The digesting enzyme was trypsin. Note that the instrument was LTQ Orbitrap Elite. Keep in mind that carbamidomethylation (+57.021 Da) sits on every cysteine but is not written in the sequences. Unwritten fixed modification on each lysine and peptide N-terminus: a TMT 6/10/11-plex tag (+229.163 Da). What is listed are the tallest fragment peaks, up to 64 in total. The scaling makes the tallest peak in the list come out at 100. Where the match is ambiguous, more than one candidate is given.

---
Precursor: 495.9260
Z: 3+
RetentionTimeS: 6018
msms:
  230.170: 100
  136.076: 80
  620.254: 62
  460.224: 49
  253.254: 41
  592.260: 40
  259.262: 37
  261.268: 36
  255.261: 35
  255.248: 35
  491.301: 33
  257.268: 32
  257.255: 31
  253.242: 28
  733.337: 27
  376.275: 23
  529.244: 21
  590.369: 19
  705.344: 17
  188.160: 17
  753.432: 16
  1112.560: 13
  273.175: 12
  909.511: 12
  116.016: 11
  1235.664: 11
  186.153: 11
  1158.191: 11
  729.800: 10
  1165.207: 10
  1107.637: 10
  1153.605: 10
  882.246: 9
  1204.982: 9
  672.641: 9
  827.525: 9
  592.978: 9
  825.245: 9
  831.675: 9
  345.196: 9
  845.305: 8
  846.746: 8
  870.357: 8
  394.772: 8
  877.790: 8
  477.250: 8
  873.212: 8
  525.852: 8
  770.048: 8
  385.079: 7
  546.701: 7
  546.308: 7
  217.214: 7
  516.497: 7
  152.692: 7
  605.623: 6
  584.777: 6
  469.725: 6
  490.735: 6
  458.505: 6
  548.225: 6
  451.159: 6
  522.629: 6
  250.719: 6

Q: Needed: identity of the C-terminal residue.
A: Lysine, i.e. K.

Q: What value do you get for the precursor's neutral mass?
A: First m/z − 1.00728, then × 3: 1484.756 Da.

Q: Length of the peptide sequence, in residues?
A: The peptide has 8 residues.

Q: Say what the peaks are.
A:
y1: 376.275
y2: 491.301
y3: 590.369
y4: 753.432
b1: 345.196
b2: 460.224
b3: 620.254
b4: 733.337
a3: 592.260
a4: 705.344
Imm-Y: 136.076
intact tag: 230.170

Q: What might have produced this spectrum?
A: DDCLYVDK [99%]

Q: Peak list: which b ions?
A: b1, b2, b3 and b4.

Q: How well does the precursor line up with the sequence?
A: The error is -1.7 ppm, given a calculated m/z of 495.9268.

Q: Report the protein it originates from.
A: Cytochrome b-c1 complex subunit 7 (MGAL_10B088253, A0A8B6FTK6), residues 81 to 88.